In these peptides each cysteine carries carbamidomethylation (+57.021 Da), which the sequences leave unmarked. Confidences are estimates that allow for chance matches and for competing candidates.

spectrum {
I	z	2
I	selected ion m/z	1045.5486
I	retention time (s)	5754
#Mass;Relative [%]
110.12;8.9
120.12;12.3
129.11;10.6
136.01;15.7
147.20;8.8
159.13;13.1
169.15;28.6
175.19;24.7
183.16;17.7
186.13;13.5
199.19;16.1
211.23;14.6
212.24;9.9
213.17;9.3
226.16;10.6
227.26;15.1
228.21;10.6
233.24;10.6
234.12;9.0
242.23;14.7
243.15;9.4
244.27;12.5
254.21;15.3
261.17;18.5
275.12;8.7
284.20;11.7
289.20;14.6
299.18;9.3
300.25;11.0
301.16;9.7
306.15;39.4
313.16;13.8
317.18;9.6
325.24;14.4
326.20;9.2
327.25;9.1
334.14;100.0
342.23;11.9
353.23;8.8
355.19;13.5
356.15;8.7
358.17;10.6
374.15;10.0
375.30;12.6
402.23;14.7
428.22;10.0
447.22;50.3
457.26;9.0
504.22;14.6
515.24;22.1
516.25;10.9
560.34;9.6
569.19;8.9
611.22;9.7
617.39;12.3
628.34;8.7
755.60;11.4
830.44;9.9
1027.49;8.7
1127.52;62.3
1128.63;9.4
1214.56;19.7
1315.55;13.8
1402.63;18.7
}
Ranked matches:
  WFILQSTSPAENVLETVR, 0.99
Theoretical neutral mass: 2089.0844 Da
Error: -0.8 ppm
Bond coverage: 12 of 17
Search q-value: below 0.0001
Measured neutral mass: 2089.083 Da
Order not shown by the fragments: W1-F2, P9-E11, N12-V13, T16-V17
Fragment matches:
immonium F 120.12
y1 175.19
a2 306.15
b2 334.14
y3-17 358.17
y3 375.30
b3 447.22
y4 504.22
b4 560.34
y5 617.39
y7 830.44
y10 1127.52
y10 isotope 1128.63
y11 1214.56
y12 1315.55
y13 1402.63

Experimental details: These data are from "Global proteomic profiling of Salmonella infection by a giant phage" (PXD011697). The sample under study is from Salmonella phage SPN3US. Digested with trypsin. Spectrometer: Orbitrap Fusion Lumos. Fragment m/z values are accurate only to about 0.5.